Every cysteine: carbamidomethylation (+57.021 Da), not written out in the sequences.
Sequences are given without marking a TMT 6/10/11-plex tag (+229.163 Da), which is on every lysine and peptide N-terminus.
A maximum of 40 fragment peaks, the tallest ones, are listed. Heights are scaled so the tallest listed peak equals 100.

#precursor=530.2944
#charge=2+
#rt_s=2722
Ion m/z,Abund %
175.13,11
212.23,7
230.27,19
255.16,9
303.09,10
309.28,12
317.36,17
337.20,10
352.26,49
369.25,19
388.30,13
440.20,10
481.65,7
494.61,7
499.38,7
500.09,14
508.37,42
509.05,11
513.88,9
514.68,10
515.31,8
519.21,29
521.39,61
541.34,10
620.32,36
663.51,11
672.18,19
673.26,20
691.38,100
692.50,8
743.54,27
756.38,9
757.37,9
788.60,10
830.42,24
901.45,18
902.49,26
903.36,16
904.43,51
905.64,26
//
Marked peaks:
y1: 175.13
y2-17: 255.16
b1: 317.36
y3-17: 352.26
y3: 369.25
b2: 388.30
y4: 440.20
b3: 519.21
precursor-18(2+): 521.39
y5: 541.34
b4: 620.32
b5: 691.38
b5 isotope: 692.50
y7: 743.54
Putative peptide: SAMTAPPR
Confidence: very strong, 99%
Could also be: none in contention
Modifications: only the fixed ones; Mass error: -0.3 ppm; Matched intensity: 49%; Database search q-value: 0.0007; Protein match: Vacuolar protein sorting-associated protein 11 homolog (PAPYR_4711, A0ABQ8UJK0); Organism: Paratrimastix pyriformis; Observed mass: 1058.574 Da; Order not shown by the fragments: none

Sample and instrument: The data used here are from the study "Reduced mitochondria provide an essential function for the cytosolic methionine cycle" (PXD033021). This sample is of Paratrimastix pyriformis origin. Experimental condition: material: cells; tmt channels: differential centrifugation subcellular fractions (LOPIT). Proteolytic enzyme: trypsin. MS instrument: Orbitrap Fusion | fragmentation: CID. Expect fragment mass errors of up to 0.5 m/z.